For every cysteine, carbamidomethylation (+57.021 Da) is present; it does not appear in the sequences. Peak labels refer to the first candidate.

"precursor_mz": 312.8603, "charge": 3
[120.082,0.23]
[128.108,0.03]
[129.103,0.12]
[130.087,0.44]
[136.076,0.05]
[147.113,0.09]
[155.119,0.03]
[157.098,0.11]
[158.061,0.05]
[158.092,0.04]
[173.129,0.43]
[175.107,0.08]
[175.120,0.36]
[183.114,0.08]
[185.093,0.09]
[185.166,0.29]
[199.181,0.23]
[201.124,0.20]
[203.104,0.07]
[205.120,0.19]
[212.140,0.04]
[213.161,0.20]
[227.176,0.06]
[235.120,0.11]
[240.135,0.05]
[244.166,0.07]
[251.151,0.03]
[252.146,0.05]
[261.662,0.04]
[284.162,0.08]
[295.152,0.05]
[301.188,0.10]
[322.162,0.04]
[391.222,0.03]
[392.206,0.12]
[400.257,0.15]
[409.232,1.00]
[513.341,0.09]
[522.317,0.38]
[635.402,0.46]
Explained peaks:
  409.232 y3+
  635.402 y5+
  173.129 TV-CO internal
  522.317 y4+
  175.120 y1+
  185.166 VL-CO internal
  199.181 LL-CO internal
  201.124 TV internal
  213.161 VL internal
  205.120 y3++
  392.206 y3-NH3+
  235.120 PH internal
  185.093 b2-H2O+
  175.107 a2+
  284.162 b3-H2O+
  183.114 TV-H2O internal
  203.104 b2+
  227.176 LL internal
  295.152 y2-NH3+
  158.092 y1-NH3+
  261.662 y4++
  391.222 y3-H2O+
Possible peptides:
1. TTVLLPHR [confident]
Formula: C42H73N13O11
Error: +4.1 ppm
Matched intensity: 72%
Backbone bonds with an ion: 5 of 7

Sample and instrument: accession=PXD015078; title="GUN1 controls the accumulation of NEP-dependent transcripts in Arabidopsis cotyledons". Species of origin: Arabidopsis thaliana. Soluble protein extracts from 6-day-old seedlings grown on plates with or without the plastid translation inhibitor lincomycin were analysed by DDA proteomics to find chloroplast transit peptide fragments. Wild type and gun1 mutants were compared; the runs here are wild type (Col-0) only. Sample conditions: strain: Col-0; genotype: wild type; material: seedlings (cotyledons); treatment: none (no lincomycin); time: 6 days after sowing; extract: soluble protein fraction. Digestion enzyme: trypsin. Spectrometer: Q Exactive.